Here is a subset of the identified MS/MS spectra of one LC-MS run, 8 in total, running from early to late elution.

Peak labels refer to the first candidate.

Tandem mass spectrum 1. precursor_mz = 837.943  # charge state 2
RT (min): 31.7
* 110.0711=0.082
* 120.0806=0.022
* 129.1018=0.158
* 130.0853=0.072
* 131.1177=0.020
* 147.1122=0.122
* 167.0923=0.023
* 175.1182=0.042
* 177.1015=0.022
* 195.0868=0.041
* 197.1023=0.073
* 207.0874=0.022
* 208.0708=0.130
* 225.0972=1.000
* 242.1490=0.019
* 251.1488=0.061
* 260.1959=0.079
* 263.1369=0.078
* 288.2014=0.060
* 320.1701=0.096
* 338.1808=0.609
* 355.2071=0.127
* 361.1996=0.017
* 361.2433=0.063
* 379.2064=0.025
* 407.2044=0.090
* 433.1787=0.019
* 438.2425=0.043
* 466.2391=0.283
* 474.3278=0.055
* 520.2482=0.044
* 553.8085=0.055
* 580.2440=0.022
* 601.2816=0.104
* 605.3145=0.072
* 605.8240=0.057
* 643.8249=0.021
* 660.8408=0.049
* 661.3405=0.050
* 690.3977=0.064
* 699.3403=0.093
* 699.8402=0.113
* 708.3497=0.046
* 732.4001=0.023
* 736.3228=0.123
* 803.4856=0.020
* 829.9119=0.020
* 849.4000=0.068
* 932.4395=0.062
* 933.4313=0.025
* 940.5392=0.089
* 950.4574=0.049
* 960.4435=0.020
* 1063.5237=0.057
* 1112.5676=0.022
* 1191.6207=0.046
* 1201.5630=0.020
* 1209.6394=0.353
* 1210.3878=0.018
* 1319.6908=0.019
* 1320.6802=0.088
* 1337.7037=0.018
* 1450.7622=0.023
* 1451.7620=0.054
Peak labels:
b2: 225.10
b3: 338.18
y11: 1209.64
b4: 466.24
y1-H2O: 129.10
y1: 147.11
b13-NH3++: 699.84
b11++: 601.28
b3-H2O: 320.17
b13-H2O++: 699.34
y8: 940.54
y12-NH3: 1320.68
immonium H: 110.07
y2: 260.20
a2: 197.10
y1-NH3: 130.09
y6: 690.40
y3: 361.24
int. HL: 251.15
y4: 474.33
y12-NH3++ iso1: 661.34
y12-NH3++: 660.84
b13++: 708.35
y11-H2O: 1191.62
int. PGDHL: 520.25
a4: 438.24
int. HLQ: 379.21
b2-H2O: 207.09
y7: 803.49
b11: 1201.56
y12-H2O: 1319.69
int. LQ: 242.15
y12: 1337.70
Suggested sequence: SHLQPGDHLTDITLK [confident, 99%]
Formula: C73H119N21O24; Monoisotopic mass: 1673.8737 Da; Bond coverage: 10 of 14; Species: Homo sapiens

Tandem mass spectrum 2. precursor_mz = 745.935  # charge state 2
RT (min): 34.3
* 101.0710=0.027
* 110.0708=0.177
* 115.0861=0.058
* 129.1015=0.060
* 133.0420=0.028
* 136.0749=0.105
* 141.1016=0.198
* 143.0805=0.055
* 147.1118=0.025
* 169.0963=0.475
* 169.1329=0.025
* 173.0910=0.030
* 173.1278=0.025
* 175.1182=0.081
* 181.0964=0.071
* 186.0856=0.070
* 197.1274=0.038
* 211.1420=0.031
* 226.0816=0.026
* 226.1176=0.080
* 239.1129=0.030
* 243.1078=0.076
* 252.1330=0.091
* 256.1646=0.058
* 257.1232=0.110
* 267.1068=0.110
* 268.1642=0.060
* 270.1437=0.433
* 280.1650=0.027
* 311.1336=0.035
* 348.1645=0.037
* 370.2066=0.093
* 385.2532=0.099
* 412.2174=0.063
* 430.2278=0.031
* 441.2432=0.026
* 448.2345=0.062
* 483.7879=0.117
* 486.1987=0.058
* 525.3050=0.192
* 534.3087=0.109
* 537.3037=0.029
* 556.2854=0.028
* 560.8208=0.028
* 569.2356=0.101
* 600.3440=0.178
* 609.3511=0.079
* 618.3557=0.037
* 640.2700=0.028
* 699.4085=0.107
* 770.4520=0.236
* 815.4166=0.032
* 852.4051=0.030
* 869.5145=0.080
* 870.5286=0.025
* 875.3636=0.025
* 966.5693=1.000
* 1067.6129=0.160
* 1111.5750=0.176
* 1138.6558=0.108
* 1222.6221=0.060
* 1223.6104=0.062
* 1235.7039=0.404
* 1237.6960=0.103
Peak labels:
y9: 966.57
int. PA: 169.10
int. PAT: 270.14
y12: 1235.70
y7: 770.45
int. PA-CO: 141.10
b6: 525.31
y5: 600.34
y10: 1067.61
y9++: 483.79
y10++: 534.31
y11: 1138.66
y6: 699.41
y3: 385.25
int. PAT-H2O: 252.13
y1: 175.12
int. QP: 226.12
y8: 869.51
y12-H2O++: 609.35
int. VSQP: 412.22
int. PVA: 268.16
b3: 256.16
a2: 115.09
b2: 143.08
int. PV: 197.13
y12++: 618.36
int. IP: 211.14
int. AT: 173.09
int. PATPVA: 537.30
y11-H2O++: 560.82
immonium Q: 101.07
int. PV-CO: 169.13
Suggested sequence: AAIPATPVAVSQPIR [confident, 99%]
Formula: C67H115N19O19; Monoisotopic mass: 1489.8617 Da; Bond coverage: 11 of 14; Species: Homo sapiens

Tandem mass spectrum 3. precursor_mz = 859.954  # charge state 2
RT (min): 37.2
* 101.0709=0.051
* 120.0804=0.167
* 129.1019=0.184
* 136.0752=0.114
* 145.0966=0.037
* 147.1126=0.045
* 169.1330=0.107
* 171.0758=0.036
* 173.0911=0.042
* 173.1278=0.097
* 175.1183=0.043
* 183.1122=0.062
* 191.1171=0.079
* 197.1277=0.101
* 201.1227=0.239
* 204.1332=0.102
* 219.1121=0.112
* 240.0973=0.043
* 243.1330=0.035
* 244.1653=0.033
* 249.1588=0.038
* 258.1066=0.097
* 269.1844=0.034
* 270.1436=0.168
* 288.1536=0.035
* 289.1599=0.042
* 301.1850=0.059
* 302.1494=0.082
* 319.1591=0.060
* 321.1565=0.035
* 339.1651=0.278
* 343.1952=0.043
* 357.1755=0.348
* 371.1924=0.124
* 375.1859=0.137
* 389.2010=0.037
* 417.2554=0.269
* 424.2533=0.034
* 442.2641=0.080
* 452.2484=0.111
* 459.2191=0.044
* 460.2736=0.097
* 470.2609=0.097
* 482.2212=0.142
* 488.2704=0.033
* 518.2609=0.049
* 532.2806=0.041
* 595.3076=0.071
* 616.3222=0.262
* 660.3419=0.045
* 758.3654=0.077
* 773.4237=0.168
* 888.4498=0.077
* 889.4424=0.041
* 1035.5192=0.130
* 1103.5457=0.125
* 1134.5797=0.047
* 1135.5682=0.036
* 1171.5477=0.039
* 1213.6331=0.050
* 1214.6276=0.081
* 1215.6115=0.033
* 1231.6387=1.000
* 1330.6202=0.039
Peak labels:
y11: 1231.64
b4-H2O: 357.18
y4: 417.26
y11++: 616.32
b2: 201.12
y1-H2O: 129.10
y7: 773.42
b3-H2O: 270.14
immonium F: 120.08
b4: 375.19
y9: 1035.52
int. PV-CO: 169.13
int. PV: 197.13
a5: 460.27
b5-H2O: 470.26
a2: 173.13
y8: 888.45
b2-H2O: 183.11
immonium Q: 101.07
y11-H2O: 1213.63
y9++: 518.26
y10: 1134.58
y6: 660.34
y1: 147.11
int. PVFD: 459.22
y5: 532.28
int. TSSI: 389.20
b3: 288.15
b5: 488.27
Suggested sequence: VTSSIPVFDLQDGGRK [confident, 99%]
Formula: C75H123N21O25; Monoisotopic mass: 1717.8999 Da; Bond coverage: 12 of 15; Species: Homo sapiens

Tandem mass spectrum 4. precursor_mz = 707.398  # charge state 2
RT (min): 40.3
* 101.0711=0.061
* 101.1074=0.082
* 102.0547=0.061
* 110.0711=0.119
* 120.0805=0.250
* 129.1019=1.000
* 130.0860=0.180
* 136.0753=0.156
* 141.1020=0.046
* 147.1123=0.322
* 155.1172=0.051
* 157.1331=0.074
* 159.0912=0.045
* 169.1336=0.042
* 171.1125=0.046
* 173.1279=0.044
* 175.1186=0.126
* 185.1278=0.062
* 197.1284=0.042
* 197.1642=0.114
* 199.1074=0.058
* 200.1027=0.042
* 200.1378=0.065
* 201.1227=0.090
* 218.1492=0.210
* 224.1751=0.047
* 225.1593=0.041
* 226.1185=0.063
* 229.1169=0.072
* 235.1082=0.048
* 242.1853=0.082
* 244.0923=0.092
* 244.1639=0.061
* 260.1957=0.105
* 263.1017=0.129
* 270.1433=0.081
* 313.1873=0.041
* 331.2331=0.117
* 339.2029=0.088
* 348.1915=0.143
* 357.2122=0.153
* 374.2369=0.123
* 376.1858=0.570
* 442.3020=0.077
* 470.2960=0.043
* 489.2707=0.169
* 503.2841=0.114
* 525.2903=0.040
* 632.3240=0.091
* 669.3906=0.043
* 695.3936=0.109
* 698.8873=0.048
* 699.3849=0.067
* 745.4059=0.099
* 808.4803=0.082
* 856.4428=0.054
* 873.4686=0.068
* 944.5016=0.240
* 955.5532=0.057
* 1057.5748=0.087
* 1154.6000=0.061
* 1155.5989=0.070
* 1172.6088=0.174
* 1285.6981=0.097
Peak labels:
y1-H2O: 129.10
y1: 147.11
y8: 944.50
y1-NH3: 130.09
y10: 1172.61
b3: 357.21
y3: 374.24
y4: 503.28
y2: 260.20
y6: 745.41
y11: 1285.70
y5: 632.32
b3-H2O: 339.20
b2: 242.19
a1: 101.11
a4: 442.30
b10 iso1: 1155.60
y7: 873.47
prec-NH3++ iso1: 699.38
immonium E: 102.05
immonium Q: 101.07
b10: 1154.60
y7-NH3: 856.44
prec-NH3++: 698.89
b2-H2O: 224.18
b4: 470.30
b6: 669.39
b2-NH3: 225.16
int. IAQ: 313.19
Suggested sequence: KLDIAQLEENLK [confident, 99%]
Formula: C62H108N16O21; Monoisotopic mass: 1412.7875 Da; Bond coverage: 11 of 11; Species: Homo sapiens

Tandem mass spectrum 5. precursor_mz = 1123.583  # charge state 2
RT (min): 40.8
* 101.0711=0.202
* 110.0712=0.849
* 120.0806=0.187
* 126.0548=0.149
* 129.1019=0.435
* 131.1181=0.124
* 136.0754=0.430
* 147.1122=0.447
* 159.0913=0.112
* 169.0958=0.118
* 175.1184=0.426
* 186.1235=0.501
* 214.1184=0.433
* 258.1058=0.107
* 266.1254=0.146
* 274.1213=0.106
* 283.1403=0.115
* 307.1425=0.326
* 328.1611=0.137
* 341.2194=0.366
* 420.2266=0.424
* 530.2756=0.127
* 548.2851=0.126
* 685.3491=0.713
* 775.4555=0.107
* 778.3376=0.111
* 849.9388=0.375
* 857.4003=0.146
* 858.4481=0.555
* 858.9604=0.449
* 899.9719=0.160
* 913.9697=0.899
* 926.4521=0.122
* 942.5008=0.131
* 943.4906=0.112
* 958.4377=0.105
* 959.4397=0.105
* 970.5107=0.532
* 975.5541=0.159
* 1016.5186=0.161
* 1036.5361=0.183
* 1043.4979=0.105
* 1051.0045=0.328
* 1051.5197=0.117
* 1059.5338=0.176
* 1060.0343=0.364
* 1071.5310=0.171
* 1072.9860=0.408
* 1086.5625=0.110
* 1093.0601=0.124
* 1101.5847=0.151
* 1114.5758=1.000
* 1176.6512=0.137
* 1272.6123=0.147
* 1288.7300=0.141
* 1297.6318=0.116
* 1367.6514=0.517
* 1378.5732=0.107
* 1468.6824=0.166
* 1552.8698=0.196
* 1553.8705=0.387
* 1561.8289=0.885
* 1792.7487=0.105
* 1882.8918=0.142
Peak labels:
prec-H2O++: 1114.58
b17++: 913.97
b15: 1561.83
immonium H: 110.07
y5: 685.35
b18++: 970.51
y1: 147.11
y1-H2O: 129.10
immonium Y: 136.08
y3: 420.23
b16++: 849.94
y2: 307.14
immonium Q: 101.07
y19-H2O++: 1036.54
y9: 1071.53
b9: 975.55
y7: 857.40
int. HQ: 266.13
b12: 1288.73
y4-H2O: 530.28
y4: 548.29
b7: 775.46
int. LC[+57.0215]: 274.12
y8 iso1: 959.44
y8: 958.44
Suggested sequence: RLATYGITVAELTGDHQLC[+57.0215]K [confident, 99%]
Formula: C97H160N28O31S; Monoisotopic mass: 2245.1525 Da; Bond coverage: 10 of 19; Species: Homo sapiens

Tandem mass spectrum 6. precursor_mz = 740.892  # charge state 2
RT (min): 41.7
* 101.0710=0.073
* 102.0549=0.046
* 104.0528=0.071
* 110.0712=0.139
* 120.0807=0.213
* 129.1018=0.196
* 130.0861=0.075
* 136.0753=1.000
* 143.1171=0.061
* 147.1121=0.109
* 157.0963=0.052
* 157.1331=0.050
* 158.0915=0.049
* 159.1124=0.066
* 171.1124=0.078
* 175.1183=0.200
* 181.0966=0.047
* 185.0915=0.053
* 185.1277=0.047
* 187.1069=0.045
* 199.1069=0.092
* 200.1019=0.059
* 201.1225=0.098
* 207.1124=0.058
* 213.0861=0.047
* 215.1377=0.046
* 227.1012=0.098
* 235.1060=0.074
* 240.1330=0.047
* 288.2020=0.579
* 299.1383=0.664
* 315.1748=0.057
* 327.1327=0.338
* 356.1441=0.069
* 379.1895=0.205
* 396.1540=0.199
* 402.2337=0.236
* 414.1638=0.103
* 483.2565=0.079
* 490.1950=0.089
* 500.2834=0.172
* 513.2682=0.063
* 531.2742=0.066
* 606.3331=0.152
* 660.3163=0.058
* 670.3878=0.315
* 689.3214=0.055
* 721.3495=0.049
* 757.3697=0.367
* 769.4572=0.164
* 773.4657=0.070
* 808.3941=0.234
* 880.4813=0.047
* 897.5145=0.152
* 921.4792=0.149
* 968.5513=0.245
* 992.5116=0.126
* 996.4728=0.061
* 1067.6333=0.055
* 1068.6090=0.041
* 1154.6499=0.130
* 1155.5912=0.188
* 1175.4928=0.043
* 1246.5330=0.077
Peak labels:
immonium Y: 136.08
a2: 299.14
y2: 288.20
b2: 327.13
y6: 670.39
y9: 968.55
y1: 175.12
b3-H2O: 396.15
int. VG-CO: 129.10
y4: 500.28
y7: 769.46
y8: 897.51
y11: 1154.65
b3: 414.16
y4-NH3: 483.26
int. VA: 171.11
immonium Q: 101.07
int. SV-CO: 159.11
int. VA-CO: 143.12
int. AQ: 200.10
y10: 1067.63
int. PD-CO: 185.09
int. VG: 157.10
y1-NH3: 158.09
y8-NH3: 880.48
int. PD: 213.09
int. SV: 187.11
Suggested sequence: YYSVAQVGIPDLR [confident, 99%]
Formula: C68H105N17O20; Monoisotopic mass: 1479.7722 Da; Bond coverage: 9 of 12; Species: Homo sapiens

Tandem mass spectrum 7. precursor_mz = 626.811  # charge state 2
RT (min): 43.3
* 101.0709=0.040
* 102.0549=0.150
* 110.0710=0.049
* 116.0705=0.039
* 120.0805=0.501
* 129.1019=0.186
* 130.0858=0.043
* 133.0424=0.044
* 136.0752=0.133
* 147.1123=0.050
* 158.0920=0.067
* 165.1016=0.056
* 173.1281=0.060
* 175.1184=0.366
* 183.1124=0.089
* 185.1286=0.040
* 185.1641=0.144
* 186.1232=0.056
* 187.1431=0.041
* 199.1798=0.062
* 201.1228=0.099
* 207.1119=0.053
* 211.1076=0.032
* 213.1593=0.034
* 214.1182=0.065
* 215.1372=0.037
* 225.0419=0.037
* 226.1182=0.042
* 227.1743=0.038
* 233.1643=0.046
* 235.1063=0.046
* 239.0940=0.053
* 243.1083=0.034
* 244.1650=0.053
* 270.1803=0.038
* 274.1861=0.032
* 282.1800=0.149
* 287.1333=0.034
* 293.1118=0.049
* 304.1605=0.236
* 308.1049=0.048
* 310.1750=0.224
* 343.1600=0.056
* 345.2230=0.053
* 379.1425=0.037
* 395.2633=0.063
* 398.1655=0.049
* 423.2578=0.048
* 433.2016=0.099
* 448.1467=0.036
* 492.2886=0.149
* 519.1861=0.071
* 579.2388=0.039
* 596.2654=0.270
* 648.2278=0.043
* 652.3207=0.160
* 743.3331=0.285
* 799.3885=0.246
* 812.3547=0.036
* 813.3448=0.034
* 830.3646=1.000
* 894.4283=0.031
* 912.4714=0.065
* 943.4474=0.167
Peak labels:
y6: 830.36
immonium F: 120.08
y1: 175.12
y5: 743.33
y4: 596.27
y2: 304.16
b3: 310.18
y7: 943.45
immonium E: 102.05
a3: 282.18
int. VI-CO: 185.16
immonium Y: 136.08
y3: 433.20
int. IS: 201.12
a2: 183.11
y1-NH3: 158.09
a4: 395.26
int. IS-CO: 173.13
int. SF-CO: 207.11
int. YE: 293.11
b4: 423.26
int. SF: 235.11
immonium Q: 101.07
y4-NH3: 579.24
y6-H2O: 812.35
y6-NH3: 813.34
int. VI: 213.16
y2-NH3: 287.13
b2: 211.11
Suggested sequence: [-17.0265]-QVVISFYEER [confident, 99%]
Formula: C58H85N13O18; Monoisotopic mass: 1251.6136 Da; Bond coverage: 8 of 9; Species: Homo sapiens

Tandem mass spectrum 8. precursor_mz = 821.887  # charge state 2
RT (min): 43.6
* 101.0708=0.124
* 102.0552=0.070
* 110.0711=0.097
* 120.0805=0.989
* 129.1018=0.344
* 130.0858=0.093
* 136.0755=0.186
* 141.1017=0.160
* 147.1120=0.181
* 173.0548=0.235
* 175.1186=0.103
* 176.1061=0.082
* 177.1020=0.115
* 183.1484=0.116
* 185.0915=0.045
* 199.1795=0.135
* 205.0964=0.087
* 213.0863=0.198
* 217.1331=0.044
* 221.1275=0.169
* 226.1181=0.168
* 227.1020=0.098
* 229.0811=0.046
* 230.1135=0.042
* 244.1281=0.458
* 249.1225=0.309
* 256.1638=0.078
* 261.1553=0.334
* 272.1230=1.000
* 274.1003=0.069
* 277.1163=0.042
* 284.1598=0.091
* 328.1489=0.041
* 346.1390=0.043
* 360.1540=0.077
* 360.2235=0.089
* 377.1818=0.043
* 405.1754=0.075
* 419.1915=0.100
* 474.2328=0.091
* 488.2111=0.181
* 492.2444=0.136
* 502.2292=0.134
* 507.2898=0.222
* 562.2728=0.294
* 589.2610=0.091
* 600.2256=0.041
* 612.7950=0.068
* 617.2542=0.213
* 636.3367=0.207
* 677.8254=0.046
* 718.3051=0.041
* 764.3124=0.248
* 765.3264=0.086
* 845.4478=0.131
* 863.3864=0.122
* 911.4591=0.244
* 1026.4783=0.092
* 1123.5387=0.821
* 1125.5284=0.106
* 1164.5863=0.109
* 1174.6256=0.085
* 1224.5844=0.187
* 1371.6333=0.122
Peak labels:
b3: 272.12
immonium F: 120.08
y9: 1123.54
a3: 244.13
y1-H2O: 129.10
y2: 261.16
int. FT: 249.12
y9++: 562.27
y7: 911.46
b2: 173.05
y4: 507.29
int. PDFQE: 617.25
y5: 636.34
int. PD: 213.09
y10: 1224.58
y1: 147.11
int. PDFQ: 488.21
int. FT-CO: 221.13
b5-H2O: 502.23
immonium Q: 101.07
b4: 419.19
y1-NH3: 130.09
y8: 1026.48
y3: 360.22
int. PDF: 360.15
int. FQE: 405.18
immonium E: 102.06
y10++: 612.80
int. PD-CO: 185.09
int. EF: 277.12
Suggested sequence: N[+0.9840]GVFTPDFQEFVNK [confident, 99%]
Formula: C76H107N17O24; Monoisotopic mass: 1641.7675 Da; Bond coverage: 11 of 13; Species: Homo sapiens

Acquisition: Sample organism: Homo sapiens. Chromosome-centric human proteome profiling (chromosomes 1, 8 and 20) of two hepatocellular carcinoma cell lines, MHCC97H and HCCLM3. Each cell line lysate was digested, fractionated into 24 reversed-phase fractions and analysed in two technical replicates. Sample conditions: run type: fraction series; strain: HCCLM3; material: cells; health: hepatocellular carcinoma; method: Q Exactive, data-dependent LC-MS/MS. How were the ions fragmented? By HCD.